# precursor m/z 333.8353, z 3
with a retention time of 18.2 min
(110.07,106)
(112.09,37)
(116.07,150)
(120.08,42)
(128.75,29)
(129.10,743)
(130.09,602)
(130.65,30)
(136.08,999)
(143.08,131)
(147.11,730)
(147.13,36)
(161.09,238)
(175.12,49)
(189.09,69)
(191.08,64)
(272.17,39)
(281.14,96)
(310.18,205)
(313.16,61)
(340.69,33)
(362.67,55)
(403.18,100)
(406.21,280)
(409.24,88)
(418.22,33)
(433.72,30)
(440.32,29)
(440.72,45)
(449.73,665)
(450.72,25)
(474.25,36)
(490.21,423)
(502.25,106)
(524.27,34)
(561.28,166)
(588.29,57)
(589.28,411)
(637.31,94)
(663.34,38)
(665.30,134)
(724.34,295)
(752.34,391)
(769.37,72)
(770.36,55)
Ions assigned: 147.11 [y1] | 310.18 [y2] | 409.24 [y3] | 524.27 [y4] | 340.69 [y5++] | 406.21 [y6++] | 449.73 [y7++] | 189.09 [b2] | 129.10 [y1-H2O] | 130.09 [y1-NH3] | 663.34 [y5-NH3] | 440.72 [y7-H2O++] | 161.09 [a2] | 403.18 [int(MRD)] | 490.21 [int(SMRD)] | 502.25 [int(MRDV)] | 112.09 [R-NH3 immonium] | 136.08 [Y immonium]
Proposed peptide: TSMRDVYK
Probability: 0.99
Modifications: none; Theoretical neutral mass: 998.4855 Da; Mass error: -1.4 ppm; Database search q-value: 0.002; Measured neutral mass: 998.484 Da

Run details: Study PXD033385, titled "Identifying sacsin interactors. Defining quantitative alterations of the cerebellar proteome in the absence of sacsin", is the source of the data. Species listed for the study: Homo sapiens and Mus musculus. Sample details: strain: C57BL/6; material: cerebellum; genotype: Sacs knockout; extract: whole tissue lysate (8 M urea); method: Orbitrap Exploris 480. Cleaved with trypsin. Frag. method: HCD.